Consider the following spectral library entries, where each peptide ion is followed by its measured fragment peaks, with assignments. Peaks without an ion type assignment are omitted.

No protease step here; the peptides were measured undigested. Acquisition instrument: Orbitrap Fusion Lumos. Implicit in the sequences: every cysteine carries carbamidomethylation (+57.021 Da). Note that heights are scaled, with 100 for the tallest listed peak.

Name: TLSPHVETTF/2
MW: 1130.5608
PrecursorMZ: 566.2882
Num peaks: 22
120.080 32 immonium F
166.086 46 y1
187.143 100 a2
201.123 11 internal-LS
215.138 27 b2
235.118 7 internal-PH
237.134 7 internal-HV
267.133 23 y2
322.150 7 internal-SPH
421.218 10 internal-SPHV
463.229 6 internal-PHVE
536.281 9 b5
635.348 14 b6
733.349 30 y6
764.391 16 b7
830.404 18 y7
847.429 24 b8-H2O
865.440 21 b8
899.420 9 y8-H2O
917.434 51 y8
948.476 22 b9-H2O
966.489 14 b9
Assignment confidence: near certain